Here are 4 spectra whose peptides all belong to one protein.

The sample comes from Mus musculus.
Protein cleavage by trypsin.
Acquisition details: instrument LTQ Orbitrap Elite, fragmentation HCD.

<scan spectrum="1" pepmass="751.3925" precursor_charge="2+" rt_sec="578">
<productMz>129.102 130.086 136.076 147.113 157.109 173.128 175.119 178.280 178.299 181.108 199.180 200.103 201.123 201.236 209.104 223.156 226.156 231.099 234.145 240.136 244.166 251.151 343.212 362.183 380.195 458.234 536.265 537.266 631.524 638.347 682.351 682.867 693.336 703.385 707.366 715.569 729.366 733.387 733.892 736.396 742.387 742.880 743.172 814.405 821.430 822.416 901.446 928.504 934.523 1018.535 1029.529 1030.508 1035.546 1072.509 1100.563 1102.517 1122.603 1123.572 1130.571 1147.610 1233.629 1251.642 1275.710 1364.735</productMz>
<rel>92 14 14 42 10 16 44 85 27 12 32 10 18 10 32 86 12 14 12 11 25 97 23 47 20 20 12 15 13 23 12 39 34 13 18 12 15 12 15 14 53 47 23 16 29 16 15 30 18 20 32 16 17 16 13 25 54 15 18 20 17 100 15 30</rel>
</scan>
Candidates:
1) HLESTLKTC(cam)VGTR	near certain, 99%
Fragment matches:
175.12	y1
693.34	y6
821.43	y7
934.52	y8
1035.55	y9
1122.60	y10
1251.64	y11
1364.74	y12
682.87	y12 2+
251.15	b2
380.20	b3
157.11	y1-H2O
1018.54	y9-NH3
1233.63	y11-H2O
362.18	b3-H2O
223.16	a2
742.39	prec-H2O 2+
742.88	prec-NH3 2+

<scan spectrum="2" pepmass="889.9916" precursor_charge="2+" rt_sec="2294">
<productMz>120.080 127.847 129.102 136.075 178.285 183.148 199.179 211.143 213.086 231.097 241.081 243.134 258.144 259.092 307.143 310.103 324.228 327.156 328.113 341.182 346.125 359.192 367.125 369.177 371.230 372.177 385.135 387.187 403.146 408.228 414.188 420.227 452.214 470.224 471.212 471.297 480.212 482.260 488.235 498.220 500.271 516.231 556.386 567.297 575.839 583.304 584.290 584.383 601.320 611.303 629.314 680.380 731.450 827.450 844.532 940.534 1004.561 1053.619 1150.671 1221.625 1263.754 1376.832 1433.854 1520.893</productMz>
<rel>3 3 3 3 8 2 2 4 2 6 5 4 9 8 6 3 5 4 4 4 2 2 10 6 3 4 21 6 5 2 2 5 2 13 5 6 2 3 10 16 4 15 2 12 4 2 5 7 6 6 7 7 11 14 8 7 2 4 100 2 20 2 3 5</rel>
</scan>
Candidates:
1) EESGLLPLIFLFLC(cam)K	near certain, 99%
Fragment matches:
307.14	y2
420.23	y3
567.30	y4
680.38	y5
827.45	y6
940.53	y7
1053.62	y8
1150.67	y9
575.84	y9 2+
1263.75	y10
1376.83	y11
1433.85	y12
1520.89	y13
259.09	b2
346.13	b3
403.15	b4
516.23	b5
629.31	b6
129.10	y1-H2O
241.08	b2-H2O
328.11	b3-H2O
385.14	b4-H2O
498.22	b5-H2O
611.30	b6-H2O
231.10	a2
488.24	a5
601.32	a6
183.15	internal LP-CO
211.14	internal LP
258.14	internal SGL
324.23	internal LLP
371.23	internal SGLL
387.19	internal ESGL
408.23	internal FLF
471.30	internal PLIF
584.38	internal PLIFL
731.45	internal PLIFLF
120.08	immonium F

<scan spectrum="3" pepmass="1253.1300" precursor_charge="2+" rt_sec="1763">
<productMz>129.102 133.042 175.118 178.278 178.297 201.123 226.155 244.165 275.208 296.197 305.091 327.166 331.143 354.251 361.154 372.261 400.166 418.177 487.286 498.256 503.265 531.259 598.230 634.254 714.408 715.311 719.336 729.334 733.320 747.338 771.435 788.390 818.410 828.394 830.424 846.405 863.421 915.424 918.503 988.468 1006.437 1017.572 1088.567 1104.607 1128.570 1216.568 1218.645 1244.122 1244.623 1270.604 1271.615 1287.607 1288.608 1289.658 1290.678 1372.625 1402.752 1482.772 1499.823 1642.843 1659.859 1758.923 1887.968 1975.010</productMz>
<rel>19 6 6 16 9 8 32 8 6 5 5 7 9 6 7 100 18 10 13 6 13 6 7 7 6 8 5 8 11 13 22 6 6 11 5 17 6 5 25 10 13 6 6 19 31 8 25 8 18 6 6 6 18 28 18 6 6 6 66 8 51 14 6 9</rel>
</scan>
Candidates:
1) IGC(cam)SLSEVC(cam)PLANSVFGNLDPKK	near certain, 99%
Fragment matches:
275.21	y2
372.26	y3
487.29	y4
714.41	y6
771.44	y7
918.50	y8
1017.57	y9
1104.61	y10
1218.65	y11
1402.75	y13
1499.82	y14
1659.86	y15
830.42	y15 2+
1758.92	y16
1887.97	y17
1975.01	y18
331.14	b3
418.18	b4
531.26	b5
747.34	b7
846.41	b8
1006.44	b9
1216.57	b11
1287.61	b12
129.10	y1-H2O
354.25	y3-H2O
1642.84	y15-NH3
400.17	b4-H2O
729.33	b7-H2O
828.39	b8-H2O
503.27	a5
719.34	a7
818.41	a8
1244.12	prec-H2O 2+
1244.62	prec-NH3 2+
201.12	internal SL
226.16	internal PK
305.09	internal GC(cam)S
361.15	internal C(cam)SL
133.04	immonium C(cam)

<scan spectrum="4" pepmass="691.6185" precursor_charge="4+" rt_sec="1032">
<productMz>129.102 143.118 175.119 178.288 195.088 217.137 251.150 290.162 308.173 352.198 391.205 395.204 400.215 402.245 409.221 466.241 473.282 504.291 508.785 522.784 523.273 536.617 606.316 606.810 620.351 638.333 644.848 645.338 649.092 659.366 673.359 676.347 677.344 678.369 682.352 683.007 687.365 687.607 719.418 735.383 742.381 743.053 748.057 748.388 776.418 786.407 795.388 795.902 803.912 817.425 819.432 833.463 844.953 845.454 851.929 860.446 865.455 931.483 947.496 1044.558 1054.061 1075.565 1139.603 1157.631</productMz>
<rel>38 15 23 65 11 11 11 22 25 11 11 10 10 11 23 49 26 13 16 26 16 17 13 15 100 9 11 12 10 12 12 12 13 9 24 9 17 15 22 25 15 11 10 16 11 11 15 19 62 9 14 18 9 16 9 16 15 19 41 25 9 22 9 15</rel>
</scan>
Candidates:
1) GLHTLHSANIIHGSLHQNNVFALNR	near certain, 99%
Fragment matches:
175.12	y1
402.25	y3
473.28	y4
620.35	y5
719.42	y6
833.46	y7
947.50	y8
1075.57	y9
606.81	y10 2+
735.38	y13 2+
803.91	y14 2+
860.45	y15 2+
673.36	y18 3+
748.06	y20 3+
819.43	y22 3+
649.09	y23 4+
308.17	b3
409.22	b4
659.37	b6
817.43	b8
931.48	b9
466.24	b9 2+
1044.56	b10
522.78	b10 2+
1157.63	b11
776.42	b15 2+
844.95	b16 2+
606.32	b17 3+
682.35	b19 3+
795.39	y14-NH3 2+
851.93	y15-NH3 2+
290.16	b3-H2O
391.21	b4-H2O
504.29	b5-H2O
400.22	b8-H2O 2+
143.12	a2
687.37	prec-NH3 4+
195.09	internal HG
251.15	internal LH
352.20	internal LHT
395.20	internal IHGS
748.39	y20 3+ isotope
845.45	b16 2+ isotope

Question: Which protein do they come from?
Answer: Serine/threonine-protein kinase 31 (Stk31, Q99MW1).

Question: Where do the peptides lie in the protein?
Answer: IGCSLSEVCPLANSVFGNLDPKK (61-83), HLESTLKTCVGTR (351-363), EESGLLPLIFLFLCK (787-801), GLHTLHSANIIHGSLHQNNVFALNR (842-866).

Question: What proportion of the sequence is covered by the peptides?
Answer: In residues: 76 of 1018, or 7%.